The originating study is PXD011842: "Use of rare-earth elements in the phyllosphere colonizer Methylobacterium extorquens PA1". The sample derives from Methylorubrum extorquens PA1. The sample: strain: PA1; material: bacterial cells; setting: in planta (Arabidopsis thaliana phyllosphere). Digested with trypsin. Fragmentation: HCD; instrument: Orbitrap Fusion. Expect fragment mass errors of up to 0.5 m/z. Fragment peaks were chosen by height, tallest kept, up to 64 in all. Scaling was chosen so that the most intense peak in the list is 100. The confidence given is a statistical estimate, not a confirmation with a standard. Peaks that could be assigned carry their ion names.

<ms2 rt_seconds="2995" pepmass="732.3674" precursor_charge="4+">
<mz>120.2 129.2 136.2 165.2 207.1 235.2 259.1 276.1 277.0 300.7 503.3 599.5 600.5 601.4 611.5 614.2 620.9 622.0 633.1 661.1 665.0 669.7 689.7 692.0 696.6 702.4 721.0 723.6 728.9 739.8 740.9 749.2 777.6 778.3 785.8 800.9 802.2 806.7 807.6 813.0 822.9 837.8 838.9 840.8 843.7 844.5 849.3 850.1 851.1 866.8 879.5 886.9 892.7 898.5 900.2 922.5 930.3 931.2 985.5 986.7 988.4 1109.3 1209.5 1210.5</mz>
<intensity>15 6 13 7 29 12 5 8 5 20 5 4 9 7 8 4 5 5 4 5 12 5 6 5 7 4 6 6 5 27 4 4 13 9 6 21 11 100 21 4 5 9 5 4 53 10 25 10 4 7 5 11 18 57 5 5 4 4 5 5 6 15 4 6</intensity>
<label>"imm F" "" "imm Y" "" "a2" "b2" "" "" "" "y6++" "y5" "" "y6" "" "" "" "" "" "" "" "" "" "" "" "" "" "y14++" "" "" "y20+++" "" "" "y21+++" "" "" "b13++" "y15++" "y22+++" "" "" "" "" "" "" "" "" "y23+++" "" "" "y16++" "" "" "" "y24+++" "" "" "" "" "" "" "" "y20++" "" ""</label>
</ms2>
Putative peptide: AYFQSINQDQKYNTRPSDGLPTGAVR 99%
Mods: none; Chemical formula: C127H196N38O42; Monoisotopic mass: 2925.4369 Da; Precursor mass error: +1.2 ppm; Backbone bonds with an ion: 11 of 25; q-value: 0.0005; From protein: DNA polymerase I (polA, A0A1S1P3R8); Protein's organism: Methylorubrum extorquens; Order not shown by the fragments: A1-Y2, N7-Q10, T14-L20, T22-R26